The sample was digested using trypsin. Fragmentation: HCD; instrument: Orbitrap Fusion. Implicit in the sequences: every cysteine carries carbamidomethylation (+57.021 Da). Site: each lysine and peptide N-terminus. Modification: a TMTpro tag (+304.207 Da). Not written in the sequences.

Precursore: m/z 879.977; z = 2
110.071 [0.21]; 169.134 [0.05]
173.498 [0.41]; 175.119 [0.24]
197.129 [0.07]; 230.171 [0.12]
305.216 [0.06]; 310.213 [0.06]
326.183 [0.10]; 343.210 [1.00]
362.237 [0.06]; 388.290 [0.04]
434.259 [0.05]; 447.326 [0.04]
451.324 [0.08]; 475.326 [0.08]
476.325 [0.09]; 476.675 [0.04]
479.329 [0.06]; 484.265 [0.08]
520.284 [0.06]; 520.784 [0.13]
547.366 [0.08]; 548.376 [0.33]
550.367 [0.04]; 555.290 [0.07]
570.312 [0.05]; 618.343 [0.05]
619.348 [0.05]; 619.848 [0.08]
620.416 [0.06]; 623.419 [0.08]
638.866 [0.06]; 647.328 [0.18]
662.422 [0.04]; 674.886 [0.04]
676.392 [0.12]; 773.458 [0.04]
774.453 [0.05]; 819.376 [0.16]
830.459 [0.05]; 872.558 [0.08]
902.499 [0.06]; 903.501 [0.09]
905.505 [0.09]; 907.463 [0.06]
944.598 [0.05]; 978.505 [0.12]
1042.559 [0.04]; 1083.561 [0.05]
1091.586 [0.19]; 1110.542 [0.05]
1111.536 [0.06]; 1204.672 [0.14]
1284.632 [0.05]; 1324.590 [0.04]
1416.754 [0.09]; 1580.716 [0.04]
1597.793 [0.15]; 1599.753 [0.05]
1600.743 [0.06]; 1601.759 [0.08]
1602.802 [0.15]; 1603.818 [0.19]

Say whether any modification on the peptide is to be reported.
No, none.

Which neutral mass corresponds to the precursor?
1757.939 Da, where the mass equals 2 times (m/z − 1.00728).

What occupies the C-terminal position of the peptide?
Arginine (R)

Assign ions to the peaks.
175.119: y1, 305.216: intact tag, 326.183: y3-NH3, 343.210: y3, 362.237: b1, 447.326: a2, 475.326: b2, 555.290: y5, 676.392: b4, 907.463: b6, 978.505: b7, 1083.561: y10, 1091.586: b8, 1204.672: b9, 1284.632: y12, 1416.754: b11

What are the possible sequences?
GLSNACALLPDPAR
Posterior probability: 99%

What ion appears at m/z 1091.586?
m/z 1091.586 corresponds to b8, i.e. the first 8 residues (GLSNACAL), charge 1+.

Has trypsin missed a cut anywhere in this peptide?
Count: 0.